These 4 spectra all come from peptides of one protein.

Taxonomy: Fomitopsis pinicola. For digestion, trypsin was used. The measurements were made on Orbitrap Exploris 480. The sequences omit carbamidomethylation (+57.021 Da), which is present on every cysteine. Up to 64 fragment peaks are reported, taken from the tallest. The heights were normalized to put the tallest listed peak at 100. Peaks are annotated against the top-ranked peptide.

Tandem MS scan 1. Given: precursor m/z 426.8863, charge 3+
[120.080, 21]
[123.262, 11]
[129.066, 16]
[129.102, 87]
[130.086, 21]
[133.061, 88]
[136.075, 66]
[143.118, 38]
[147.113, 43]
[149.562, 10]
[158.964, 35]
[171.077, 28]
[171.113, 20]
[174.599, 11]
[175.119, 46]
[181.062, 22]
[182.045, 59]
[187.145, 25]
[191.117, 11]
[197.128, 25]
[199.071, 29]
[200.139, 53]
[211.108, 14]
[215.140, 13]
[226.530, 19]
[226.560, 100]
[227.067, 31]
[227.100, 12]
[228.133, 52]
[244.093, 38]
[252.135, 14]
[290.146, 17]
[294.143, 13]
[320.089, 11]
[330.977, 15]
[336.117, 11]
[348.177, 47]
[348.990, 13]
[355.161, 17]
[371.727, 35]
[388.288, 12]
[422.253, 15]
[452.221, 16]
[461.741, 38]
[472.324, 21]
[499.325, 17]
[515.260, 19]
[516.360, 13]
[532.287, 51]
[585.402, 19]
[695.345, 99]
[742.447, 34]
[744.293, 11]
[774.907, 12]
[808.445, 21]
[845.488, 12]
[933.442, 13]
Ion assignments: 136.08 immonium Y, 175.12 y1, 227.07 b2-17, 244.09 b2, 290.15 y2, 348.18 y5^2+, 461.74 y7^2+, 515.26 y4-17, 532.29 y4, 695.35 y5
Peptide call: DQLNIYNKDR
Confidence in the match: confident

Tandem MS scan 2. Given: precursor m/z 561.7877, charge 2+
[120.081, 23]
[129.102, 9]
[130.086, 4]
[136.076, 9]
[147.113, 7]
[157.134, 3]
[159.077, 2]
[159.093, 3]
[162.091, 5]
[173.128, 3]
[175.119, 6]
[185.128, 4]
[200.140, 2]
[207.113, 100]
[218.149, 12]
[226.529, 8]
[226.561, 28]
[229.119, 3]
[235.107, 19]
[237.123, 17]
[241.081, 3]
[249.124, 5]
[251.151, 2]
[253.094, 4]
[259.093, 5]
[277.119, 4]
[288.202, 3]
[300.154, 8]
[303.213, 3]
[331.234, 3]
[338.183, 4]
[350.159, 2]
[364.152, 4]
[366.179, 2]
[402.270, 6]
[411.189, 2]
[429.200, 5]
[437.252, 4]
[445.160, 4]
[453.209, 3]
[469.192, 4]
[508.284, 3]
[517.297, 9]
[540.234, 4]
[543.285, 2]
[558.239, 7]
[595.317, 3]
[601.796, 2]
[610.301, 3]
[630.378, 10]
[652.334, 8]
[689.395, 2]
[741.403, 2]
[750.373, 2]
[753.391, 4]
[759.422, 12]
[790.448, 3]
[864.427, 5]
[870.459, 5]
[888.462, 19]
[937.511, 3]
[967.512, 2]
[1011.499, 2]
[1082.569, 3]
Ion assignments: 120.08 immonium F, 129.10 y1-18, 130.09 y1-17, 147.11 y1, 157.13 int. AI-28, 185.13 int. AI, 200.14 y2-18, 207.11 a2, 218.15 y2, 229.12 int. ID, 235.11 b2, 241.08 int. EE-18, 249.12 int. FE-28, 259.09 int. EE, 277.12 int. FE, 300.15 int. IDA, 331.23 y3, 364.15 b3, 402.27 y4, 429.20 int. EIDA, 517.30 y5, 630.38 y6, 741.40 y7-18, 759.42 y7, 870.46 y8-18, 888.46 y8
Peptide call: SFEEIDAIAK
Confidence in the match: confident
Likely interfering peptide: TYSLHDLTTGSAVYR/3 at m/z 561.95, with 175.12 y1, 338.18 y2, 437.25 y3, 508.28 y4, 595.32 y5, 753.39 y7

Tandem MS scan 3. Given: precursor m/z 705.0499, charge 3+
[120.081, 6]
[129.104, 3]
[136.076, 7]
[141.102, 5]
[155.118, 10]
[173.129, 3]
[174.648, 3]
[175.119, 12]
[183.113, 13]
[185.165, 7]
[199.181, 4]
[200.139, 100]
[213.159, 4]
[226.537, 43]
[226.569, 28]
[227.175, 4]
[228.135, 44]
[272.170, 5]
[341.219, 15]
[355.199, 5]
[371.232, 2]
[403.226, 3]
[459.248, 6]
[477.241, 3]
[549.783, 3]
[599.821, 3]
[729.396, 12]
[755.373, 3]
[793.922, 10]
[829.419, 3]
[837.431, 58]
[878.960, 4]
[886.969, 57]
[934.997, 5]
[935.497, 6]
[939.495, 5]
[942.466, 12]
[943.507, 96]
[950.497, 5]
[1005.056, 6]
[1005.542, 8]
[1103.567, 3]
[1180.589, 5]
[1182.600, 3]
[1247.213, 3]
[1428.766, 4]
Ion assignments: 120.08 immonium F, 175.12 y1, 185.17 int. LV-28, 199.18 int. IL-28, 200.14 a2, 213.16 int. LV, 227.18 int. IL, 228.14 b2, 341.22 b3, 459.25 y3, 549.78 y8^2+, 729.40 y11^2+, 793.92 y12^2+, 837.43 y13^2+, 886.97 y14^2+, 935.00 y15-17^2+, 935.50 y15-17^2+ M+1, 942.47 y7, 943.51 y15^2+, 1180.59 y9-17
Peptide call: NILVSEFLVRPWAEHFR
Confidence in the match: confident

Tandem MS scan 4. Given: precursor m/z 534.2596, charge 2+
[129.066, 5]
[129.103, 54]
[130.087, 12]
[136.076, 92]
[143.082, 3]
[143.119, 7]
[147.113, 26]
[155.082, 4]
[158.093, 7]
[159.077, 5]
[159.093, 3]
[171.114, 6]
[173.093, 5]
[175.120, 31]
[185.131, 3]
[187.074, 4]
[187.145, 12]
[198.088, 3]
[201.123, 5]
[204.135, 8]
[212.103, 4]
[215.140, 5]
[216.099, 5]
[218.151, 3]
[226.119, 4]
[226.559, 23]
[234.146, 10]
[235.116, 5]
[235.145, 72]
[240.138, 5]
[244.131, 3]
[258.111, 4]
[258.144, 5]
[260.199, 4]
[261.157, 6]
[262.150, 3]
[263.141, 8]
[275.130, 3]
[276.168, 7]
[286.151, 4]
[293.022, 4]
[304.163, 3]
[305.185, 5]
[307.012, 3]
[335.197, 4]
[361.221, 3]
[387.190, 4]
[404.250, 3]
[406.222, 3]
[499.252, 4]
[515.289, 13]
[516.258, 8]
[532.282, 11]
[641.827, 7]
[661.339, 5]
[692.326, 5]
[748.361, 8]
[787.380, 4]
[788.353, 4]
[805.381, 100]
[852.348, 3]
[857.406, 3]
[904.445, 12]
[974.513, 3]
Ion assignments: 136.08 immonium Y, 158.09 y1-17, 175.12 y1, 226.12 int. VGS-18, 235.15 a2, 244.13 int. VGS, 263.14 b2, 286.15 y2-17, 532.28 y4, 661.34 y5, 748.36 y6, 787.38 y7-18, 788.35 y7-17, 805.38 y7, 904.45 y8
Peptide call: YVGSETQQR
Confidence in the match: confident

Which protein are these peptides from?
Glycoside hydrolase family 5 domain-containing protein (FOMPIDRAFT_127526, S8EBG0, Fomitopsis schrenkii).

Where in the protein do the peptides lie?
YVGSETQQR (260-268), DQLNIYNKDR (320-329), NILVSEFLVRPWAEHFR (420-436), SFEEIDAIAK (439-448).

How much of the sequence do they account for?
Coverage: 46 of 474 residues, 10%.